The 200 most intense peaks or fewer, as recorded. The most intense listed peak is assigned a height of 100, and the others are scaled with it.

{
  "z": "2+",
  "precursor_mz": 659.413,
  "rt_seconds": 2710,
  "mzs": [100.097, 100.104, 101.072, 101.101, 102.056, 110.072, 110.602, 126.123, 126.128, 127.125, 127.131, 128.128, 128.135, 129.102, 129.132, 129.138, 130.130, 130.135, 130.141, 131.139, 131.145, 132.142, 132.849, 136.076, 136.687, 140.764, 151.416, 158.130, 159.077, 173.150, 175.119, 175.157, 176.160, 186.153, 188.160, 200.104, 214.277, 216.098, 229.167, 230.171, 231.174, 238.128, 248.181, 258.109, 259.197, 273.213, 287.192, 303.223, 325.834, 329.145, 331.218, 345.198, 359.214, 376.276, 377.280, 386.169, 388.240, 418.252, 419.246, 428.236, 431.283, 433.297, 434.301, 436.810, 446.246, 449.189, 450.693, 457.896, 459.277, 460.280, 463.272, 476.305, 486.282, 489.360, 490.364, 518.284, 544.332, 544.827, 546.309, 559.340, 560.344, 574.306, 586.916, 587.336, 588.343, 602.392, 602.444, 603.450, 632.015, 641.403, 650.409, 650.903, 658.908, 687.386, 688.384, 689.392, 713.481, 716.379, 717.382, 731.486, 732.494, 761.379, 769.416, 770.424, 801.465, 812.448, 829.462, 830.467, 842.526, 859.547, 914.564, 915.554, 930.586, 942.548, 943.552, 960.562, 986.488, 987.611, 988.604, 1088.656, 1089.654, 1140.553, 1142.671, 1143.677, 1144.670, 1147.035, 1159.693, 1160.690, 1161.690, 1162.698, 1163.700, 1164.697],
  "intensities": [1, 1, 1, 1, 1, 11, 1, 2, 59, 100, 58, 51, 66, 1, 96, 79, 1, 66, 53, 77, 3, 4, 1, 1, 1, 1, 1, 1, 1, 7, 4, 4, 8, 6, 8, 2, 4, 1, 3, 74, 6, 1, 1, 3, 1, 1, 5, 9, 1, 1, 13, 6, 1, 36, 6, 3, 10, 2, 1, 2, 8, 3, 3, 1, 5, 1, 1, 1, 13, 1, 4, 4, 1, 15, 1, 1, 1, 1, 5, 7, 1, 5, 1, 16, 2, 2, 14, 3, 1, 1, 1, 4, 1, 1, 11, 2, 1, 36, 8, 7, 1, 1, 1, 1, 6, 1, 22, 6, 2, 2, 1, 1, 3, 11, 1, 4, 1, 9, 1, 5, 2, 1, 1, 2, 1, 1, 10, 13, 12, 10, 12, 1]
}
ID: [TMT6plex]-TGAQELLK[TMT6plex]
Estimated probability: 99%
Molecular formula: C53[13C]8H106N12[15N]2O17
Calculated monoisotopic mass: 1316.8069 Da
Matched intensity: 83%
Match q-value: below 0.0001
From protein: Gelsolin (Gsn, P13020)
Protein's organism: Mus musculus
What each peak is: y1 376.276, y2 489.360, y3 602.444, y4 731.486, y5 859.547, y6 930.586, y7 987.611, b1 331.218, b2 388.240, b3 459.277, b4 587.336, b5 716.379, b6 829.462, b7 942.548, y4-H2O 713.481, y5-NH3 842.526, a1 303.223, a3 431.283, a4 559.340, a5 688.384, a6 801.465, p-H2O^2+ 650.409, p-NH3^2+ 650.903, AQ internal 200.104, QE internal 258.109, AQE internal 329.145, GAQE internal 386.169, immonium Q 101.072, immonium E 102.056, tag ion 230.171, reporter ion 126.123, reporter ion 126.128, reporter ion 127.125, reporter ion 127.131, reporter ion 128.128, reporter ion 128.135, reporter ion 129.132, reporter ion 129.138, reporter ion 130.130, reporter ion 130.135, reporter ion 130.141, reporter ion 131.139, reporter ion 131.145, reporter ion isotope 132.142, tag ion isotope 231.174, y1 isotope 377.280, b3 isotope 460.280, y2 isotope 490.364, a4 isotope 560.344, b4 isotope 588.343, y3 isotope 603.450, a5 isotope 689.392, b5 isotope 717.382, y4 isotope 732.494, b6 isotope 830.467, b7 isotope 943.552

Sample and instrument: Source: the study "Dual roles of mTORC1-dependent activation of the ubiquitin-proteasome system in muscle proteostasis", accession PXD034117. Sample source (organism): Mus musculus. Conditions of this sample: material: skeletal muscle. Peptides were generated by digestion with trypsin. Instrument of acquisition: Q Exactive HF.